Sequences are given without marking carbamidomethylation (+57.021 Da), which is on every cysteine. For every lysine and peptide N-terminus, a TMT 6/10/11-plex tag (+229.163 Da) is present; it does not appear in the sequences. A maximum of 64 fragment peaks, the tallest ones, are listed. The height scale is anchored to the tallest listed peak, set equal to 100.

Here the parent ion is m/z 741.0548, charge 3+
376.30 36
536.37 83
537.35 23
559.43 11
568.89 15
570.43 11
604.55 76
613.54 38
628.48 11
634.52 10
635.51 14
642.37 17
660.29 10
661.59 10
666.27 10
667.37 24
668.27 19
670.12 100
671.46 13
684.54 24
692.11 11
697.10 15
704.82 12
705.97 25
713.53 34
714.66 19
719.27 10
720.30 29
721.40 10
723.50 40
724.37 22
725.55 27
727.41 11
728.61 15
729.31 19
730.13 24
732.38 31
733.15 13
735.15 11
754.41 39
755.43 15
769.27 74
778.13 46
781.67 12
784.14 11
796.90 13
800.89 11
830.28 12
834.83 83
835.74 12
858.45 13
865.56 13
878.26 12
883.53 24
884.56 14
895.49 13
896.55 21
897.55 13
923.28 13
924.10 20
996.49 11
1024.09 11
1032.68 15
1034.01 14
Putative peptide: MVVTFLM[Oxidation]SALESMCK - 98%
Modified residues: oxidation on M7 | Formula: C91[13C]8H167N19[15N]2O27S4 | Theoretical neutral mass: 2220.1432 Da | Mass error: -0.3 ppm | Intensity explained: 39% | From protein: General transcription factor II-I (GTF2I, P78347) | Order not shown by the fragments: M1-V3, F5-A9
Ion assignments:
b10^2+	670.12
y2	536.37
b9-H2O^2+	604.55
b12^2+	778.13
y4	754.41
b9^2+	613.54
y1	376.30
y5	883.53
y3	667.37
y2 isotope	537.35
b4-H2O or y9-H2O^2+	642.37
y4 isotope	755.43
y5 isotope	884.56
y11^2+	781.67
y6	996.49
b3	559.43

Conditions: The sample is from Homo sapiens. Proteins were proteolysed with trypsin. Recorded with CID fragmentation (instrument: Orbitrap Fusion Lumos). MS2 resolution: low (0.5 m/z tolerance).